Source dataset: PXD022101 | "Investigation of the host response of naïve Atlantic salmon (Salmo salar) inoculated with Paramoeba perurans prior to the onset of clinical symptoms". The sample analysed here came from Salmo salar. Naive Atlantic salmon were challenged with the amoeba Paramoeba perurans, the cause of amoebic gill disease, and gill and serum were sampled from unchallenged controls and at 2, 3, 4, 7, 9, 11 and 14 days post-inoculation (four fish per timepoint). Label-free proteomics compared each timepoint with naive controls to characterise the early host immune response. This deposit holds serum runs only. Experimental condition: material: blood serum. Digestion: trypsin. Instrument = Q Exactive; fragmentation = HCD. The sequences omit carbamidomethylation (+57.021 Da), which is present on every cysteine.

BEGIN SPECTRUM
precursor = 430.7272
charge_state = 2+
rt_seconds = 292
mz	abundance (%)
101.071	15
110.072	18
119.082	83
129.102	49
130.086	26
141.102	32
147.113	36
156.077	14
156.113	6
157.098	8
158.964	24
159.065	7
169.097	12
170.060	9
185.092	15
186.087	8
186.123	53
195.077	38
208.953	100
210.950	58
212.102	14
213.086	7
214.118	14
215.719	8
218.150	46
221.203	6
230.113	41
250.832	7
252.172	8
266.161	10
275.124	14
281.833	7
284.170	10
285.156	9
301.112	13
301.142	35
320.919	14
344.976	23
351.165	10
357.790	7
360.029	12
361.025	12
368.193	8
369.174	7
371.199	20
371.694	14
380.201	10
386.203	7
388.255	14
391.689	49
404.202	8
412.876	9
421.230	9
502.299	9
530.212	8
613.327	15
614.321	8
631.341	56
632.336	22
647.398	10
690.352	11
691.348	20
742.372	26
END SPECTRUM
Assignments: 147.113 [y1 +K] | 218.150 [y2 +A] | 388.255 [y4 +GI] | 502.299 [y5 +N] | 631.341 [y6 +E] | 380.201 [y7 2+ +Q] | 230.113 [b2 +TQ] | 129.102 [y1-H2O] | 130.086 [y1-NH3] | 613.327 [y6-H2O] | 742.372 [y7-NH3] | 371.199 [y7-H2O 2+] | 371.694 [y7-NH3 2+] | 212.102 [b2-H2O] | 213.086 [b2-NH3] | 285.156 [NGI internal] | 301.112 [ENG internal] | 101.071 [imm Q]
Assignment: TQENGIAK (prob. 99%)
Formula: C35H61N11O14
Theoretical neutral mass: 859.4399 Da
Precursor error: -0.1 ppm
Matched intensity: 33%
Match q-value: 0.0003
Order taken from the database: G5-I6